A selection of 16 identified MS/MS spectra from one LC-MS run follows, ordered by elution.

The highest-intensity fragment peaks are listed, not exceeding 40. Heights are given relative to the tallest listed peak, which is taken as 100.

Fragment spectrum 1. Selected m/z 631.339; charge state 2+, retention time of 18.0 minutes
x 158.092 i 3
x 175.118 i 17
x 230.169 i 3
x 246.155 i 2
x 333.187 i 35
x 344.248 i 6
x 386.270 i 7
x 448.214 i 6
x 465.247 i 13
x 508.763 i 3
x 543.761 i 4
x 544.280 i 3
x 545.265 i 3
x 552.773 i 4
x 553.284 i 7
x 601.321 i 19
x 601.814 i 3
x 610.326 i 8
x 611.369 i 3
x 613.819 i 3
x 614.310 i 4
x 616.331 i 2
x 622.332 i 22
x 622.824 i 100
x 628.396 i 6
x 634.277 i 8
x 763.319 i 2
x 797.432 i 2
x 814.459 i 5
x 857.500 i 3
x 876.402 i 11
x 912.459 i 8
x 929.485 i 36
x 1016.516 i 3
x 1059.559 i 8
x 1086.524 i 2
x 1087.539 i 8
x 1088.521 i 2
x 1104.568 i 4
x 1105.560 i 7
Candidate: [TMT6plex]-RLEGEDSAR
Est. probability: 0.99
Peak annotations: 175.118 -> y1 | 246.155 -> y2 | 333.187 -> y3 | 448.214 -> y4 | 634.277 -> y6 | 763.319 -> y7 | 876.402 -> y8 | 386.270 -> b1 | 628.396 -> b3 | 814.459 -> b5 | 929.485 -> b6 | 465.247 -> b6++ | 1016.516 -> b7 | 508.763 -> b7++ | 544.280 -> b8++ | 158.092 -> y1-NH3 | 611.369 -> b3-NH3 | 797.432 -> b5-NH3 | 912.459 -> b6-NH3 | 622.332 -> prec-H2O++ | 622.824 -> prec-NH3++ | 230.169 -> tag ion

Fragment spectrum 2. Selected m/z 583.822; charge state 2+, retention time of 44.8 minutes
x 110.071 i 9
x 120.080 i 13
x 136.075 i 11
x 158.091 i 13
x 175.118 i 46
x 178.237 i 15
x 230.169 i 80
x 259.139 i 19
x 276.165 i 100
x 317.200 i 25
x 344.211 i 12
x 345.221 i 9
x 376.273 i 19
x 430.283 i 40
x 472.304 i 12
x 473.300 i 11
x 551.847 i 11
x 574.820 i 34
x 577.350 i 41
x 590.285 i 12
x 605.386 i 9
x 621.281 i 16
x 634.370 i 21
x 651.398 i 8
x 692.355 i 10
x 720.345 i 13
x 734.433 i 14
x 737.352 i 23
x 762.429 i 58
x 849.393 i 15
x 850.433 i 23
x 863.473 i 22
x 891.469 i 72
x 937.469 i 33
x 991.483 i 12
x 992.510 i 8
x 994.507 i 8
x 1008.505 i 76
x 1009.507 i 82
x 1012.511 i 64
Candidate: [TMT6plex]-SLFGQETR
Est. probability: 0.99
Peak annotations: 175.118 -> y1 | 276.165 -> y2 | 590.285 -> y5 | 737.352 -> y6 | 850.433 -> y7 | 317.200 -> b1 | 430.283 -> b2 | 577.350 -> b3 | 634.370 -> b4 | 762.429 -> b5 | 891.469 -> b6 | 992.510 -> b7 | 158.091 -> y1-NH3 | 259.139 -> y2-NH3 | 734.433 -> a5 | 863.473 -> a6 | 120.080 -> imm. F | 230.169 -> tag ion

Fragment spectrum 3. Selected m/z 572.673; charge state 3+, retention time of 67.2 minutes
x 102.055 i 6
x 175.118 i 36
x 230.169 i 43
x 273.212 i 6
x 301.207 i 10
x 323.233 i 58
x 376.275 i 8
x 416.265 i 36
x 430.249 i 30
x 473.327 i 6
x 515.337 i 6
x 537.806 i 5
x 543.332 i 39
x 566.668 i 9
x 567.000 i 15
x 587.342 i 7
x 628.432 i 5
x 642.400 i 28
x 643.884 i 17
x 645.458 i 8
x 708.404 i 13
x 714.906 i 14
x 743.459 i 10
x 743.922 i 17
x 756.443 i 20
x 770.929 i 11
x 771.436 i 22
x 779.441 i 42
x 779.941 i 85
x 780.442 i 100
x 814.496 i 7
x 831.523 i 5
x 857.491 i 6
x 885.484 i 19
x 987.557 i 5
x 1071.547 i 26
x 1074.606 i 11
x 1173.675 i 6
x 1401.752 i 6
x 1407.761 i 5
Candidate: [TMT6plex]-AELVNEADK[TMT6plex]LR
Est. probability: 0.99
Peak annotations: 175.118 -> y1 | 645.458 -> y3 | 323.233 -> y3++ | 831.523 -> y5 | 416.265 -> y5++ | 1074.606 -> y7 | 537.806 -> y7++ | 1173.675 -> y8 | 587.342 -> y8++ | 643.884 -> y9++ | 708.404 -> y10++ | 301.207 -> b1 | 430.249 -> b2 | 543.332 -> b3 | 642.400 -> b4 | 756.443 -> b5 | 885.484 -> b6 | 1071.547 -> b8 | 714.906 -> b9++ | 628.432 -> y3-NH3 | 743.459 -> y4-NH3 | 814.496 -> y5-NH3 | 273.212 -> a1 | 515.337 -> a3 | 857.491 -> a6 | 566.668 -> prec-H2O+++ | 567.000 -> prec-NH3+++ | 102.055 -> imm. E | 230.169 -> tag ion

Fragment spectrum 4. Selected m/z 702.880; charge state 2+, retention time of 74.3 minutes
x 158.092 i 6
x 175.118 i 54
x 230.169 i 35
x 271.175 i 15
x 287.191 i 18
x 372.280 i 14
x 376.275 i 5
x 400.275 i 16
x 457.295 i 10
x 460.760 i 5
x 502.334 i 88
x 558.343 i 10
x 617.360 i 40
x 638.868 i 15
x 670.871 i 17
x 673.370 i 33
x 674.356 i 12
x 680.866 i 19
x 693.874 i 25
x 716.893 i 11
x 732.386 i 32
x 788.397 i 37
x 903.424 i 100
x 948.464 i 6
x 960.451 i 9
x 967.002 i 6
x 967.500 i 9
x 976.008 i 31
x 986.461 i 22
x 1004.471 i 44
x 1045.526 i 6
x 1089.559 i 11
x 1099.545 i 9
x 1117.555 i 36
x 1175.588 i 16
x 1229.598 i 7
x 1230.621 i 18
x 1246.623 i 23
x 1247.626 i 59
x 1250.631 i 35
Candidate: [TMT6plex]-GLGTDDDTLIR
Est. probability: 0.99
Peak annotations: 175.118 -> y1 | 502.334 -> y4 | 617.360 -> y5 | 732.386 -> y6 | 948.464 -> y8 | 287.191 -> b1 | 400.275 -> b2 | 457.295 -> b3 | 558.343 -> b4 | 673.370 -> b5 | 788.397 -> b6 | 903.424 -> b7 | 1004.471 -> b8 | 1117.555 -> b9 | 158.092 -> y1-NH3 | 271.175 -> y2-NH3 | 986.461 -> b8-H2O | 1099.545 -> b9-H2O | 372.280 -> a2 | 1089.559 -> a9 | 693.874 -> prec-H2O++ | 230.169 -> tag ion

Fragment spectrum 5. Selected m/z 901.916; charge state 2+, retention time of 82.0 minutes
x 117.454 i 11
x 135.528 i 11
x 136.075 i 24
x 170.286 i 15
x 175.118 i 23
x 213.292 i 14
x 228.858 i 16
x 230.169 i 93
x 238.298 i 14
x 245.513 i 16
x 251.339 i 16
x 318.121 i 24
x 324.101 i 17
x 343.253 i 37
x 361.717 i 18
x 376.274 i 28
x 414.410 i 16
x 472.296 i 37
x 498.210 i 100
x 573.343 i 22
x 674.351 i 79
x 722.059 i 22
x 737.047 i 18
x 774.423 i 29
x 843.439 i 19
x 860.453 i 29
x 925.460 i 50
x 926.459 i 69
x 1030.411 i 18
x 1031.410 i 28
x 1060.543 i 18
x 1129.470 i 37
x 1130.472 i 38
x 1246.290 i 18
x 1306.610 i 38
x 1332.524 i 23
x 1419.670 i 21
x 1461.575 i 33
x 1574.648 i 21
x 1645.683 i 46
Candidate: [TMT6plex]-LESDVSAQMDYC[Carbamidomethyl]R
Est. probability: 0.99
Peak annotations: 175.118 -> y1 | 498.210 -> y3 | 1030.411 -> y8 | 1129.470 -> y9 | 343.253 -> b1 | 472.296 -> b2 | 674.351 -> b4 | 860.453 -> b6 | 318.121 -> y2-NH3 | 136.075 -> imm. Y | 230.169 -> tag ion | 1130.472 -> y9 iso1

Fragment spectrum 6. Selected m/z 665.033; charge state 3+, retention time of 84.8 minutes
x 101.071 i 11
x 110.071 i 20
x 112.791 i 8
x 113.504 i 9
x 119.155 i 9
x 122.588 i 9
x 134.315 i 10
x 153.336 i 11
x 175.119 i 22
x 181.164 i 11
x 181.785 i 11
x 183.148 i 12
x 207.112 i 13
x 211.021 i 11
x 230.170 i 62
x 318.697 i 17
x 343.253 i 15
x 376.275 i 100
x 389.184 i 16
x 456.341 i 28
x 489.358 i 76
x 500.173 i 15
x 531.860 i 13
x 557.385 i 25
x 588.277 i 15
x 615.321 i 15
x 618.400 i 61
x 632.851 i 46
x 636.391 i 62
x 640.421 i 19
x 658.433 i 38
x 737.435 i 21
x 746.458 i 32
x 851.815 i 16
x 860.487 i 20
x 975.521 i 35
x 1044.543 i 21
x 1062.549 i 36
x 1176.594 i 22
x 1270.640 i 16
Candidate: [TMT6plex]-ILTTSDDSNAQEIK[TMT6plex]
Est. probability: 0.99
Peak annotations: 376.275 -> y1 | 489.358 -> y2 | 618.400 -> y3 | 746.458 -> y4 | 343.253 -> b1 | 456.341 -> b2 | 557.385 -> b3 | 658.433 -> b4 | 860.487 -> b6 | 975.521 -> b7 | 1062.549 -> b8 | 1176.594 -> b9 | 640.421 -> b4-H2O | 1044.543 -> b8-H2O | 101.071 -> imm. Q | 230.170 -> tag ion

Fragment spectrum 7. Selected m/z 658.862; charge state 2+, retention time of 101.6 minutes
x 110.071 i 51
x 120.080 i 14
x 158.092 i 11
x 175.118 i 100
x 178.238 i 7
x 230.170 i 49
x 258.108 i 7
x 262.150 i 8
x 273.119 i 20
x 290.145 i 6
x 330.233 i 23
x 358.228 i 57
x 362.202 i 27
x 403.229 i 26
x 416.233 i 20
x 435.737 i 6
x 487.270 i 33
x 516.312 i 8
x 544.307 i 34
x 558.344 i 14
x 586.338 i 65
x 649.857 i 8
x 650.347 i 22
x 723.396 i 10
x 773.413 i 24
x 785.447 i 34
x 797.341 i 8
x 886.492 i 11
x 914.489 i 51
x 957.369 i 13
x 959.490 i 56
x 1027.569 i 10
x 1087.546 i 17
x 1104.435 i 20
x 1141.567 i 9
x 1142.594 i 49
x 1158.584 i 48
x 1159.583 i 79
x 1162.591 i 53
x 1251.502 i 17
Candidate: [TMT6plex]-QWLQEIDR
Est. probability: 0.99
Peak annotations: 175.118 -> y1 | 290.145 -> y2 | 403.229 -> y3 | 773.413 -> y6 | 959.490 -> y7 | 358.228 -> b1 | 544.307 -> b2 | 785.447 -> b4 | 914.489 -> b5 | 1027.569 -> b6 | 1142.594 -> b7 | 158.092 -> y1-NH3 | 273.119 -> y2-NH3 | 330.233 -> a1 | 516.312 -> a2 | 886.492 -> a5 | 649.857 -> prec-H2O++ | 650.347 -> prec-NH3++ | 258.108 -> int. QE | 230.170 -> tag ion

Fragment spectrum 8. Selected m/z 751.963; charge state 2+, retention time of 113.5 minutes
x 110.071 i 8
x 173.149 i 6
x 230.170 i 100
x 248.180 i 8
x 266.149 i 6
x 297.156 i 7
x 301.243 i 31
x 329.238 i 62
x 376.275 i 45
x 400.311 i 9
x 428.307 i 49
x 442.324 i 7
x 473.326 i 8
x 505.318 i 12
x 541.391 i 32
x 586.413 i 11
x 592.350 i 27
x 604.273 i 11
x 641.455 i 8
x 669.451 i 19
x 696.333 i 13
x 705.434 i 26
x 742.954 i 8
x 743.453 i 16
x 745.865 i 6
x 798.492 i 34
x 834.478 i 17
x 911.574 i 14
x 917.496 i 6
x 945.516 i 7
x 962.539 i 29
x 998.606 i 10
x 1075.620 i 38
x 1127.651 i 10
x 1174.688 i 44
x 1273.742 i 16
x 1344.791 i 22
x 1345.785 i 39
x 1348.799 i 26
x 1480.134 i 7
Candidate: [TMT6plex]-VVLQELSEK[TMT6plex]
Est. probability: 0.99
Peak annotations: 376.275 -> y1 | 505.318 -> y2 | 592.350 -> y3 | 705.434 -> y4 | 834.478 -> y5 | 962.539 -> y6 | 1075.620 -> y7 | 1174.688 -> y8 | 329.238 -> b1 | 428.307 -> b2 | 541.391 -> b3 | 669.451 -> b4 | 798.492 -> b5 | 911.574 -> b6 | 998.606 -> b7 | 1127.651 -> b8 | 945.516 -> y6-NH3 | 301.243 -> a1 | 400.311 -> a2 | 641.455 -> a4 | 742.954 -> prec-H2O++ | 743.453 -> prec-NH3++ | 230.170 -> tag ion

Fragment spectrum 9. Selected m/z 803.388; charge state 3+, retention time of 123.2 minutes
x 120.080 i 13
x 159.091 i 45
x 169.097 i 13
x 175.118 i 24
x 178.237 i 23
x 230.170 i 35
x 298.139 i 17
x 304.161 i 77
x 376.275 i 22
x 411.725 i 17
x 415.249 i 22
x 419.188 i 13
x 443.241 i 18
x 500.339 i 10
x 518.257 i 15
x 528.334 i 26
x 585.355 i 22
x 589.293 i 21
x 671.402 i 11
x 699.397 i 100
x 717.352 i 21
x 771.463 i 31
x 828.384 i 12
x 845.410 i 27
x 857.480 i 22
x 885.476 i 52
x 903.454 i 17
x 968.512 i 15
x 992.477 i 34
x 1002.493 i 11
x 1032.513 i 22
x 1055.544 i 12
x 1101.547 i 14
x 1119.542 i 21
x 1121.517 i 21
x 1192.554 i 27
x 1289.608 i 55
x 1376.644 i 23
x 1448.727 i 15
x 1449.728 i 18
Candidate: [TMT6plex]-GQLGNWM[Oxidation]SPAEFQQAVDER
Est. probability: 0.99
Peak annotations: 175.118 -> y1 | 304.161 -> y2 | 419.188 -> y3 | 518.257 -> y4 | 589.293 -> y5 | 717.352 -> y6 | 845.410 -> y7 | 992.477 -> y8 | 1121.517 -> y9 | 1192.554 -> y10 | 1289.608 -> y11 | 1376.644 -> y12 | 415.249 -> b2 | 528.334 -> b3 | 585.355 -> b4 | 699.397 -> b5 | 885.476 -> b6 | 1032.513 -> b7 | 1119.542 -> b8 | 828.384 -> y7-NH3 | 968.512 -> b7-CH4SO | 1055.544 -> b8-CH4SO | 500.339 -> a3 | 671.402 -> a5 | 857.480 -> a6 | 169.097 -> int. PA | 298.139 -> int. PAE | 120.080 -> imm. F | 159.091 -> imm. W | 230.170 -> tag ion

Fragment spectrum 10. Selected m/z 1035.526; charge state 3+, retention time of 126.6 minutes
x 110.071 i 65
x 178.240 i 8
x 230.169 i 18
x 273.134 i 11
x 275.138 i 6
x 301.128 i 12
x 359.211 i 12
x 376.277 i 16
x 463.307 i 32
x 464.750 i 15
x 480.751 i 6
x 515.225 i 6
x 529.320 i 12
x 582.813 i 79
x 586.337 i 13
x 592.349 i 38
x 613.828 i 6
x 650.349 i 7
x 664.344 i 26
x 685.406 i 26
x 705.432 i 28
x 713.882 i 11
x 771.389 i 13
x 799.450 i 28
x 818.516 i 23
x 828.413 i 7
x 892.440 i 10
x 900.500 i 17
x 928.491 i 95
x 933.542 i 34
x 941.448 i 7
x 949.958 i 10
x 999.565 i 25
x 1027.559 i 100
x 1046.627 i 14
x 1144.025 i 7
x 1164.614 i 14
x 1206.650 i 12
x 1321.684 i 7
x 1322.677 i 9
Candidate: [TMT6plex]-EGLGVNEVHYVDNQDC[Carbamidomethyl]IDLIESK[TMT6plex]
Est. probability: 0.99
Peak annotations: 376.277 -> y1 | 463.307 -> y2 | 592.349 -> y3 | 705.432 -> y4 | 818.516 -> y5 | 933.542 -> y6 | 1046.627 -> y7 | 1206.650 -> y8 | 1321.684 -> y9 | 359.211 -> b1 | 529.320 -> b3 | 586.337 -> b4 | 685.406 -> b5 | 799.450 -> b6 | 928.491 -> b7 | 1027.559 -> b8 | 1164.614 -> b9 | 582.813 -> b9++ | 664.344 -> b10++ | 713.882 -> b11++ | 771.389 -> b12++ | 828.413 -> b13++ | 892.440 -> b14++ | 949.958 -> b15++ | 1144.025 -> b18++ | 941.448 -> b15-NH3++ | 900.500 -> a7 | 999.565 -> a8 | 273.134 -> int. HY-CO | 301.128 -> int. HY | 515.225 -> int. HYVD | 110.071 -> imm. H | 230.169 -> tag ion | 1322.677 -> y9 iso1

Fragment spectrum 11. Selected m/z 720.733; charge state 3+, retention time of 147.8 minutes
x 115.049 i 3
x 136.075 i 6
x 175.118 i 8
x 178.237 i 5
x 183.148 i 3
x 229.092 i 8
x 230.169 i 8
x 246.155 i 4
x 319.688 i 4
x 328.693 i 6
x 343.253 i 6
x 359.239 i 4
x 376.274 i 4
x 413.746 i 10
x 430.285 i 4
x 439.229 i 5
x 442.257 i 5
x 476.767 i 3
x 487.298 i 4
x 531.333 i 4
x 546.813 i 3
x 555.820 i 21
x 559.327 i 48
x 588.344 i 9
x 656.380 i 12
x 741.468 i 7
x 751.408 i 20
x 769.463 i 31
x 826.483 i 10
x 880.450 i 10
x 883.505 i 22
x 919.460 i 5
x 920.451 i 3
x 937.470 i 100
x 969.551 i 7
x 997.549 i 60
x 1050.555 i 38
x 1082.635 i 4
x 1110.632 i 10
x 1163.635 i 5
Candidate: [TMT6plex]-LSEPLGGNLLGEYTQLAR
Est. probability: 0.99
Peak annotations: 175.118 -> y1 | 246.155 -> y2 | 359.239 -> y3 | 487.298 -> y4 | 588.344 -> y5 | 751.408 -> y6 | 880.450 -> y7 | 937.470 -> y8 | 1050.555 -> y9 | 1163.635 -> y10 | 343.253 -> b1 | 430.285 -> b2 | 559.327 -> b3 | 656.380 -> b4 | 769.463 -> b5 | 826.483 -> b6 | 883.505 -> b7 | 997.549 -> b8 | 1110.632 -> b9 | 919.460 -> y8-H2O | 920.451 -> y8-NH3 | 531.333 -> a3 | 741.468 -> a5 | 969.551 -> a8 | 1082.635 -> a9 | 115.049 -> int. GG | 229.092 -> int. GGN | 439.229 -> int. PLGGN | 136.075 -> imm. Y | 230.169 -> tag ion

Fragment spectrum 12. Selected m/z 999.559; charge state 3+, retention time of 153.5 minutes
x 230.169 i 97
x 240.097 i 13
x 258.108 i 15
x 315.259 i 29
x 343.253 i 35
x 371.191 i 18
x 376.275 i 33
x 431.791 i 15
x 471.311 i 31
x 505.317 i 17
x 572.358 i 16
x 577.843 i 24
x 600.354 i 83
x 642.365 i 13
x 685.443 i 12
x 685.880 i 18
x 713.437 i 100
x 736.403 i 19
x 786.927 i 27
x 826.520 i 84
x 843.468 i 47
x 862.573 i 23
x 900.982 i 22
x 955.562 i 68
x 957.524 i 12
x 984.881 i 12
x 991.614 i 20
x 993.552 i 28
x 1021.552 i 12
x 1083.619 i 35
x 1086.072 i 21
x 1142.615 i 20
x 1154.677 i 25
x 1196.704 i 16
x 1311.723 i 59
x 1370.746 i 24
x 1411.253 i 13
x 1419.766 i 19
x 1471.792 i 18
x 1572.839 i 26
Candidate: [TMT6plex]-IQEIIEQLDITTSEYEK[TMT6plex]EK[TMT6plex]
Est. probability: 0.99
Peak annotations: 376.275 -> y1 | 505.317 -> y2 | 862.573 -> y3 | 431.791 -> y3++ | 991.614 -> y4 | 1154.677 -> y5 | 577.843 -> y5++ | 642.365 -> y6++ | 1370.746 -> y7 | 685.880 -> y7++ | 1471.792 -> y8 | 736.403 -> y8++ | 1572.839 -> y9 | 786.927 -> y9++ | 843.468 -> y10++ | 900.982 -> y11++ | 957.524 -> y12++ | 1021.552 -> y13++ | 1086.072 -> y14++ | 1142.615 -> y15++ | 343.253 -> b1 | 471.311 -> b2 | 600.354 -> b3 | 713.437 -> b4 | 826.520 -> b5 | 955.562 -> b6 | 1083.619 -> b7 | 1196.704 -> b8 | 1311.723 -> b9 | 315.259 -> a1 | 572.358 -> a3 | 685.443 -> a4 | 993.552 -> prec-H2O+++ | 240.097 -> int. QE-H2O | 258.108 -> int. QE | 371.191 -> int. QEI | 230.169 -> tag ion

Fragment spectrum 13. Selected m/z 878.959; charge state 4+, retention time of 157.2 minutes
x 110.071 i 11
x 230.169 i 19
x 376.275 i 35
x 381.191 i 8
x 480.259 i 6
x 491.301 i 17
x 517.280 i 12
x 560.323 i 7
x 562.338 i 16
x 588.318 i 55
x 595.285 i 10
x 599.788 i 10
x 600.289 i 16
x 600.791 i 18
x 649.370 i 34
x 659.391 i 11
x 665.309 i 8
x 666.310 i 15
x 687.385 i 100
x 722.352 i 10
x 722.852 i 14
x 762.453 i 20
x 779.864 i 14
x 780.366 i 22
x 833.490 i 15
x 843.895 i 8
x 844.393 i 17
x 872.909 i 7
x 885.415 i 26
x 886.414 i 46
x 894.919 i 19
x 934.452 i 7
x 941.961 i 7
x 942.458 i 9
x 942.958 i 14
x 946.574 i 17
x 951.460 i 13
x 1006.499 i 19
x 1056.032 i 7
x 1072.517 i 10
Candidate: [TMT6plex]-SEAAVPPWVDSNDEETIQQQILALSADK[TMT6plex]
Est. probability: 0.90
Peak annotations: 376.275 -> y1 | 491.301 -> y2 | 562.338 -> y3 | 649.370 -> y4 | 762.453 -> y5 | 833.490 -> y6 | 946.574 -> y7 | 517.280 -> b3 | 588.318 -> b4 | 687.385 -> b5 | 560.323 -> a4 | 659.391 -> a5 | 381.191 -> int. PPW | 480.259 -> int. VPPW | 595.285 -> int. PPWVD | 230.169 -> tag ion

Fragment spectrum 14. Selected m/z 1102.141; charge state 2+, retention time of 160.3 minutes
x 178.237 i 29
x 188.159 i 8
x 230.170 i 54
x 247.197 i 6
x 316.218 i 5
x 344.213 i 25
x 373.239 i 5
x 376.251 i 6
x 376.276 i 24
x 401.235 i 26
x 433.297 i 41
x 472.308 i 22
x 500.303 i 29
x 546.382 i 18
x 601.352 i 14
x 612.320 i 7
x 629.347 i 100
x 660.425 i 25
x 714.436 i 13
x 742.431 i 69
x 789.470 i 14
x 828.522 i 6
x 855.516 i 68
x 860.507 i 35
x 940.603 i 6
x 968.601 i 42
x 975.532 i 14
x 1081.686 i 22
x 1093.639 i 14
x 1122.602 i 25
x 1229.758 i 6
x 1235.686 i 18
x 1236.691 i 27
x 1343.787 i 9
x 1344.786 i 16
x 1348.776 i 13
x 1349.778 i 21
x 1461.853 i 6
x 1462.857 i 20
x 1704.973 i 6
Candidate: [TMT6plex]-NGVEILLLFDAENLGK[TMT6plex]
Est. probability: 0.99
Peak annotations: 376.276 -> y1 | 433.297 -> y2 | 546.382 -> y3 | 660.425 -> y4 | 789.470 -> y5 | 860.507 -> y6 | 975.532 -> y7 | 1122.602 -> y8 | 1235.686 -> y9 | 1348.776 -> y10 | 1461.853 -> y11 | 344.213 -> b1 | 401.235 -> b2 | 500.303 -> b3 | 629.347 -> b4 | 742.431 -> b5 | 855.516 -> b6 | 968.601 -> b7 | 1081.686 -> b8 | 1343.787 -> b10 | 612.320 -> b4-NH3 | 316.218 -> a1 | 373.239 -> a2 | 472.308 -> a3 | 601.352 -> a4 | 714.436 -> a5 | 940.603 -> a7 | 1093.639 -> prec-NH3++ | 230.170 -> tag ion | 1236.691 -> y9 iso1

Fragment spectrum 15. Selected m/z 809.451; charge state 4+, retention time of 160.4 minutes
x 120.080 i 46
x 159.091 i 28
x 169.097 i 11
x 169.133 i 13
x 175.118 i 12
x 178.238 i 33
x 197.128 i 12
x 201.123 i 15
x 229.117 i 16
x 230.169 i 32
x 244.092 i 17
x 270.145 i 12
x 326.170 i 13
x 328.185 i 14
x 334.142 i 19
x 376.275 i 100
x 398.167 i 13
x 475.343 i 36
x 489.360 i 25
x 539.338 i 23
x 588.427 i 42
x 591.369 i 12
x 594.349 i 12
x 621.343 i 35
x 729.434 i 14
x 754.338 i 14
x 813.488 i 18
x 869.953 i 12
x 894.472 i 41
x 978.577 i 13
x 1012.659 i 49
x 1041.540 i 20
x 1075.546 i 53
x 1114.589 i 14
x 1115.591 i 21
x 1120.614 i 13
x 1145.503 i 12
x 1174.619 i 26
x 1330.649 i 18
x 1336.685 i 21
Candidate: [TMT6plex]-TFITSDFMTGIPATPGNEIPVEVVLK[TMT6plex]
Est. probability: 0.90
Peak annotations: 376.275 -> y1 | 489.360 -> y2 | 588.427 -> y3 | 1012.659 -> y7 | 591.369 -> b3 | 894.472 -> b6 | 1041.540 -> b7 | 1330.649 -> b10 | 270.145 -> int. PAT | 326.170 -> int. PVE | 328.185 -> int. VEV | 398.167 -> int. PGNE | 120.080 -> imm. F | 230.169 -> tag ion

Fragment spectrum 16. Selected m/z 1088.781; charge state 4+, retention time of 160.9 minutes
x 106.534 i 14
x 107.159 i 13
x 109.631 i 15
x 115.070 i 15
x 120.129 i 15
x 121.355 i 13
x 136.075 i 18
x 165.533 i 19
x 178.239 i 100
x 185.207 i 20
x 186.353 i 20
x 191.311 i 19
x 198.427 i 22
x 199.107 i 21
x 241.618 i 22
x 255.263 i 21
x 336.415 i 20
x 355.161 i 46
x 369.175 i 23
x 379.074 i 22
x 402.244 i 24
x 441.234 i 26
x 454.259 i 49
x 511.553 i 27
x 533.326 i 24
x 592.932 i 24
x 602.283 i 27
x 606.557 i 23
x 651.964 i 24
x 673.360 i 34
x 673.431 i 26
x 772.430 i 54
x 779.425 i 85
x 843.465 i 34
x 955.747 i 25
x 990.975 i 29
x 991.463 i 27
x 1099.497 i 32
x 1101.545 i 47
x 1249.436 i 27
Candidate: [TMT6plex]-SHPLDPINTQDFEQEC[Carbamidomethyl]GVGVMVTPEQIEEAVEAAINR
Est. probability: 0.90
Peak annotations: 402.244 -> y3 | 673.360 -> y6 | 772.430 -> y7 | 843.465 -> y8 | 1101.545 -> y10 | 454.259 -> b2 | 779.425 -> b5 | 990.975 -> b15++ | 1099.497 -> b17++ | 355.161 -> int. PEQ

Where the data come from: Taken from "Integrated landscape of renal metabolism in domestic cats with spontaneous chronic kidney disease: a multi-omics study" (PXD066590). The analysed material came from Felis catus. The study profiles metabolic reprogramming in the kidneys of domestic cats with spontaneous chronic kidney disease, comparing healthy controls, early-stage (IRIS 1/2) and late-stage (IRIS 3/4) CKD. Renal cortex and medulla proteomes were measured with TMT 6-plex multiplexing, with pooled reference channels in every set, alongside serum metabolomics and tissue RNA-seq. Recorded for this sample: material: kidney cortex. The protein sample was treated with trypsin for digestion. Acquisition was done on Orbitrap Fusion Lumos.